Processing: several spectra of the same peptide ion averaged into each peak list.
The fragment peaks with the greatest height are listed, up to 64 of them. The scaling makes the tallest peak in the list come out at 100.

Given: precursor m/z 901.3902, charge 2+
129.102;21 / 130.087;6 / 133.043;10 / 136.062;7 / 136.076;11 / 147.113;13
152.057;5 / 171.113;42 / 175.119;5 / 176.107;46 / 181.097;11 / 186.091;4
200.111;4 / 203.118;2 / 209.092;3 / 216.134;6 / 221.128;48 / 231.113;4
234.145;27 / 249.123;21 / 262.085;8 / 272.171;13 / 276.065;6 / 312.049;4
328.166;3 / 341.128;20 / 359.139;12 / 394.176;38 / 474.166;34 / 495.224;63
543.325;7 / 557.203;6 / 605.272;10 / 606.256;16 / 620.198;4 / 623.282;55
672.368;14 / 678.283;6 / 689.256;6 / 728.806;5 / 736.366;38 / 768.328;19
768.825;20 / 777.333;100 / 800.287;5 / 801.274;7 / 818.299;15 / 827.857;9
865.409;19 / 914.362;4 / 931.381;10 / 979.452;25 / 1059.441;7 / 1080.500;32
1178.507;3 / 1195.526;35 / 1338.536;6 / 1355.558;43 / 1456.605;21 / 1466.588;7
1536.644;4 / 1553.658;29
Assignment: FTPTC[Carbamidomethyl]DTNEIQTC[Carbamidomethyl]SK (99%)
PTMs: carbamidomethylation on C5 and carbamidomethylation on C13; Chemical formula: C73H116N20O29S2; Monoisotopic mass: 1800.7659 Da
Identified fragments: 129.102 = y1-H2O, 130.087 = y1-NH3, 133.043 = imm. C(cam), 147.113 = y1, 216.134 = y2-H2O, 221.128 = a2, 231.113 = b2-H2O, 234.145 = y2, 249.123 = b2, 262.085 = int(TC[Carbamidomethyl]), 276.065 = int(C[Carbamidomethyl]D), 328.166 = b3-H2O, 341.128 = int(PTC[Carbamidomethyl]-H2O), 359.139 = int(PTC[Carbamidomethyl]), 394.176 = y3, 474.166 = int(PTC[Carbamidomethyl]D), 495.224 = y4, 605.272 = y5-H2O, 606.256 = y5-NH3, 623.282 = y5, 678.283 = y11^2+, 689.256 = int(PTC[Carbamidomethyl]DTN), 728.806 = y12^2+, 736.366 = y6, 768.328 = y13-H2O^2+, 768.825 = y13-NH3^2+, 777.333 = y13^2+, 827.857 = y14^2+, 865.409 = y7, 979.452 = y8, 1080.500 = y9, 1178.507 = y10-NH3, 1195.526 = y10, 1338.536 = y11-NH3, 1355.558 = y11, 1456.605 = y12, 1536.644 = y13-NH3, 1553.658 = y13

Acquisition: Organism: Escherichia coli. Fragmentation by HCD.